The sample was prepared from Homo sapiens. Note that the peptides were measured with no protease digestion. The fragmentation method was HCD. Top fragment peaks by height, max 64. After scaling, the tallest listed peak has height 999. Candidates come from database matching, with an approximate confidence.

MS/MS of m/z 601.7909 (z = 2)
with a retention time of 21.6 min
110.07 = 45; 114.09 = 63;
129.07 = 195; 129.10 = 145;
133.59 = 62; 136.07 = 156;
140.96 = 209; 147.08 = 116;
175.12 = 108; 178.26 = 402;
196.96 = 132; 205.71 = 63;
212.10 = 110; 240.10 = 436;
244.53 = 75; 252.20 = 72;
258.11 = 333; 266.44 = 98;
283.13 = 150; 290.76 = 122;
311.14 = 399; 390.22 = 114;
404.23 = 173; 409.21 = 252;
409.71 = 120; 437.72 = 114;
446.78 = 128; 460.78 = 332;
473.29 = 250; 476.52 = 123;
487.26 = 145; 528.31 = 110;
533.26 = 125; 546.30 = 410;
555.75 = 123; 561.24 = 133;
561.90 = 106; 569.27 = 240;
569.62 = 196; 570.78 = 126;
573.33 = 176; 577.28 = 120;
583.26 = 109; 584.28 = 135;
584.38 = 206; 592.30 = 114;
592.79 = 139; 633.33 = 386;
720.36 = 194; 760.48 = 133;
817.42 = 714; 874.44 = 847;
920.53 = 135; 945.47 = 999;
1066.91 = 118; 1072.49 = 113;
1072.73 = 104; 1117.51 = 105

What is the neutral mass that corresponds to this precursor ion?
In daltons, 1201.567, from (m/z − 1.00728) × 2.

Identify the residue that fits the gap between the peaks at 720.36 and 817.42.
Gap: 97.06 | Match: proline (P) | Residue mass: 97.05

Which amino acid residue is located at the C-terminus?
R (arginine).

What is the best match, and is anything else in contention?
EQAGPSSGVTNR - secure

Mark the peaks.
[(175.12, "y1 +R"), (546.30, "y5"), (633.33, "y6 +S"), (720.36, "y7 +S"), (817.42, "y8 +P"), (409.21, "y8²⁺"), (874.44, "y9 +G"), (437.72, "y9²⁺"), (945.47, "y10 +A"), (258.11, "b2 +EQ"), (240.10, "b2-H2O"), (311.14, "b3-H2O"), (592.79, "precursor-H2O²⁺"), (129.07, "internal AG")]

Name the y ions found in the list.
y1, y5, y6, y7, y8, y9 and y10.

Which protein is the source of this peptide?
Ubiquitin carboxyl-terminal hydrolase 11 (USP11, P51784), residues 682 to 693.